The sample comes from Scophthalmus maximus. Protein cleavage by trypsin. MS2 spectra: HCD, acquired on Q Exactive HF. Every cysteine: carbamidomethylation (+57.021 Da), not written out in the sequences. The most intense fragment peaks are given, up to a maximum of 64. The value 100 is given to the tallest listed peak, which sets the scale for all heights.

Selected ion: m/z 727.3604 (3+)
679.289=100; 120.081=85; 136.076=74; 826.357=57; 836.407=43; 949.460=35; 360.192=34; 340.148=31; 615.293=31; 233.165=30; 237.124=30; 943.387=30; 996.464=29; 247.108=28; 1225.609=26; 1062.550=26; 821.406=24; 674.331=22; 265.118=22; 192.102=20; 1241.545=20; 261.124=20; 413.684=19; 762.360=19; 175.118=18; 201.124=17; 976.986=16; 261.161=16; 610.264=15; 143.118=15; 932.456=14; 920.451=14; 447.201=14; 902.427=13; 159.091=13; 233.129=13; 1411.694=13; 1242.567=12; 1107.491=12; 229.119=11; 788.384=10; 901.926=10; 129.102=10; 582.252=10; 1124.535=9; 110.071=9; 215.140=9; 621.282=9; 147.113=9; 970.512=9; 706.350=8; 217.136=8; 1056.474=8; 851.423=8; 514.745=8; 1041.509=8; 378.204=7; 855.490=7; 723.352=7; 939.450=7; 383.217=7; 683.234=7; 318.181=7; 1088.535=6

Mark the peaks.
y1 +R (175.118), y3 +AH (383.217), y5 +YQ (674.331), y6 +F (821.406), y7 +Q (949.460), y8 +L (1062.550), y9 +Y (1225.609), y10 +W (1411.694), y10++ (706.350), y12++ +PY (836.407), y13++ +M (901.926), b2 +YT (265.118), b3 +L (378.204), b2-H2O (247.108), b3-H2O (360.192), a2 (237.124), TL internal (215.140), PY-CO internal (233.129), PY internal (261.124), PYW internal (447.201), PYWY internal (610.264), PYWYL internal (723.352), immonium H (110.071), immonium F (120.081), immonium Y (136.076), immonium W (159.091), y13++ isotope (902.427)

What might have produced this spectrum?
{"YTLMPYWYLQFYQAHR": "very likely"}
Looks chimeric with: LFGFTDM[Oxidation]DIQGIFPCM[Oxidation]QK, 3+, precursor 727.33. Ions: y1 (147.113), b2 (261.161), b3 (318.181), y5 (679.289), y6 (826.357), b8 (943.387), y8 (996.464), b9 (1056.474), b11 (1241.545)